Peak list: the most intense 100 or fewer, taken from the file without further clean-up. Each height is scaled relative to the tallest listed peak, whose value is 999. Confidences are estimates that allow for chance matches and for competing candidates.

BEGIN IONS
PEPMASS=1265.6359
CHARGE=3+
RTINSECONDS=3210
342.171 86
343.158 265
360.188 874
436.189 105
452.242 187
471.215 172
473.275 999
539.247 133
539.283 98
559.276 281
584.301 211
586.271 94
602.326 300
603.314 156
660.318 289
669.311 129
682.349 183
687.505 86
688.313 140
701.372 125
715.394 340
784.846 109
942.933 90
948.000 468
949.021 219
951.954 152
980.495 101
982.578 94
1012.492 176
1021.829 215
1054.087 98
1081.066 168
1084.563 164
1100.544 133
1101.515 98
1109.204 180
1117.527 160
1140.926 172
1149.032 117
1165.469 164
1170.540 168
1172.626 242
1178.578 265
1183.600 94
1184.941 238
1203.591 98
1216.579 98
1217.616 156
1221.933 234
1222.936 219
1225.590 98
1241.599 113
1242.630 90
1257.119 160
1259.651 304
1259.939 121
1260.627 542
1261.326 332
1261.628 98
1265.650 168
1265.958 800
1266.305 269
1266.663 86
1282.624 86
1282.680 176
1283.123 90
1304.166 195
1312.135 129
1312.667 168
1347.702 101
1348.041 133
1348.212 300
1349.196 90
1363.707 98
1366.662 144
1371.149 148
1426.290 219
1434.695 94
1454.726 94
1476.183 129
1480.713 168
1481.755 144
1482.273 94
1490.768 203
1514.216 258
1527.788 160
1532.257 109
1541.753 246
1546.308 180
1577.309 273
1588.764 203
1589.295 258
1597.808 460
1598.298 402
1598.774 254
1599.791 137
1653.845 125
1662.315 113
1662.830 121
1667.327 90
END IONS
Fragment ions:
y3-NH3	343.16
y3	360.19
y4	473.28
y5-H2O	584.30
y5	602.33
b6-H2O	669.31
y6	715.39
b17-NH3 2+	942.93
b9-H2O	1012.49
b10	1101.52
b11-H2O	1170.54
y10	1172.63
b12-H2O	1241.60
p-H2O 3+	1259.65
p-NH3 3+	1259.94
y22 2+	1304.17
b23 2+	1312.14
y23 2+	1347.70
y23 2+ M+1	1348.21
y26-NH3 2+	1481.76
b27-NH3 2+	1532.26
b14-H2O	1541.75
y27-NH3 2+	1546.31
b28-NH3 2+	1588.76
y29-NH3 2+	1667.33
Likeliest peptide: TIDDLEETLASAK[Carbamyl]EENVEIHQTLDQTLLELNNL
Conf.: 0.40
Measured neutral mass: 3793.886 Da

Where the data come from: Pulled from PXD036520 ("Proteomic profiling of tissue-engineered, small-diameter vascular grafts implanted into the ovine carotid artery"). Organism: Ovis aries. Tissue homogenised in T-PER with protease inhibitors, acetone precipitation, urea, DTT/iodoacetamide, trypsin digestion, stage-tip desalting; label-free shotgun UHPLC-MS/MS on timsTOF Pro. The peptides come from proteins digested with trypsin. Data were collected on timsTOF Pro.